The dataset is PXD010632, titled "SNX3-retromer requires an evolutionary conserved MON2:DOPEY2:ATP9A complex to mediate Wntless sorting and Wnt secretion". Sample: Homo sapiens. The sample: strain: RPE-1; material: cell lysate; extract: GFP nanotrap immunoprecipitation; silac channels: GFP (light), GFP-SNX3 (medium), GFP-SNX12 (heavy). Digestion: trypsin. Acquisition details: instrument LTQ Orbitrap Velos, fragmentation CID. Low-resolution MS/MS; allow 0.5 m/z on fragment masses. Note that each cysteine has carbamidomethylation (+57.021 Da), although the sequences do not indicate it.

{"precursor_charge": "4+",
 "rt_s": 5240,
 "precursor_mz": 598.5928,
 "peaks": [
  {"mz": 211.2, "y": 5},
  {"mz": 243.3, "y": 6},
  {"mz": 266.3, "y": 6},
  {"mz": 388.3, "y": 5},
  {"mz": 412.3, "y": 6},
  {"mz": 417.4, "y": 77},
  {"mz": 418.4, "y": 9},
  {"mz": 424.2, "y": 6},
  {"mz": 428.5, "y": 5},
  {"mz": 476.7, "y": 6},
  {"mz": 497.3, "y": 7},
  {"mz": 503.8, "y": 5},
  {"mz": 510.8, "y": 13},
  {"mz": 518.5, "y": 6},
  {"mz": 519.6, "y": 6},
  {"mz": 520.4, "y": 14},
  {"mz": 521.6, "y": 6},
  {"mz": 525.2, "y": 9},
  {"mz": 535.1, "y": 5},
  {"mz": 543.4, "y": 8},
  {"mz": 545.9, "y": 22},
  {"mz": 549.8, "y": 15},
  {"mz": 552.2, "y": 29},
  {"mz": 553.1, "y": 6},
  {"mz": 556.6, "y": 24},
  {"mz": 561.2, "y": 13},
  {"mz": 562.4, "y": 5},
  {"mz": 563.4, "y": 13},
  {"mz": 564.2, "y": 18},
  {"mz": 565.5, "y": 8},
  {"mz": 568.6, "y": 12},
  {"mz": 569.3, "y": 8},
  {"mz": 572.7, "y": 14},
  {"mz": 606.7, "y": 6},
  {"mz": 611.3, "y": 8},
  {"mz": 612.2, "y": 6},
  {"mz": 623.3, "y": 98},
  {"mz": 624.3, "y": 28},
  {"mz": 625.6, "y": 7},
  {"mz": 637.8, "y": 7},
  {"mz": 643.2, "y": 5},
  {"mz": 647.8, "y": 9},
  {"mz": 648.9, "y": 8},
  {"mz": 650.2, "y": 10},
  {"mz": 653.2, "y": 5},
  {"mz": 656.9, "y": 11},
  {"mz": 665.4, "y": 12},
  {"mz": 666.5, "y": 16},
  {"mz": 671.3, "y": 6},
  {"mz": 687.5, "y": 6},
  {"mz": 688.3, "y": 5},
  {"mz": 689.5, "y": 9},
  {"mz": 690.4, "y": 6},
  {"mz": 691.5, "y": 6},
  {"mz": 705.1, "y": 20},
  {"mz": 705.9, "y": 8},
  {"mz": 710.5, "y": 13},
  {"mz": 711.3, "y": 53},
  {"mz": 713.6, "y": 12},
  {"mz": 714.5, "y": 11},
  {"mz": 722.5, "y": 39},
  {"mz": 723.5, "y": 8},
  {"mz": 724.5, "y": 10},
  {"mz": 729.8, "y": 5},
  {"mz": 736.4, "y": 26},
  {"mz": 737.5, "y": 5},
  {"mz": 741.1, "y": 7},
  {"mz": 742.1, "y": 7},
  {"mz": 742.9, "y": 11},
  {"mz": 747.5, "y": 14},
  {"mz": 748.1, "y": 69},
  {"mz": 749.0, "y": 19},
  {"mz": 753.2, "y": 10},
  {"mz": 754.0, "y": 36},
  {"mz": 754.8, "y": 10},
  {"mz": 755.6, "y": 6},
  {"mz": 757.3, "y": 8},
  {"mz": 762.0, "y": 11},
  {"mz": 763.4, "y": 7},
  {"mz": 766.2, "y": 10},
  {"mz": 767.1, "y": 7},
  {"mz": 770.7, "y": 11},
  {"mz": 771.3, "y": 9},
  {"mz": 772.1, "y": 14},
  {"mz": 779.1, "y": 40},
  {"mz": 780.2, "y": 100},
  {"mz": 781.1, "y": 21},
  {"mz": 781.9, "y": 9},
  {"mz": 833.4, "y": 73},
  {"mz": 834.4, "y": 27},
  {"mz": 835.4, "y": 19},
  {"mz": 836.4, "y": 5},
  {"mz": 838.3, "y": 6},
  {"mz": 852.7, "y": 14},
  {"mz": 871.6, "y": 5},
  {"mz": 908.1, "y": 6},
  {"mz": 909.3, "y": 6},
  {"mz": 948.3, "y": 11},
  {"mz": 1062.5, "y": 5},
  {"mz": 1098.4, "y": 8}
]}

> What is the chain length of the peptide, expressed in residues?
Number of residues: 21.

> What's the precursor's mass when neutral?
Take the m/z, subtract 1.00728, multiply what remains by 4, and you get 2390.342 Da.

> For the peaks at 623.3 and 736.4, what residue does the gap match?
A residue mass of 113.1, that of leucine or isoleucine (L/I), matches the observed gap of 113.1.

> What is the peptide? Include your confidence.
#1 K[+4.0251]QGLEQFINK[+4.0251]VAGHPLAQNER[+6.0201] [0.99]

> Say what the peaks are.
417.4,y7^2
424.2,y3
549.8,y10^2
552.2,y4
553.1,y4 isotope
623.3,y5
624.3,y5 isotope
647.8,b11^2
665.4,y12^2
671.3,b6-17
711.3,b13^2 or y19^3
722.5,y13^2
736.4,y6
737.5,y6 isotope
754.0,y20^3
779.1,y14^2
780.2,b14^2
833.4,y7
834.4,y7 isotope
852.7,y15^2
1062.5,b9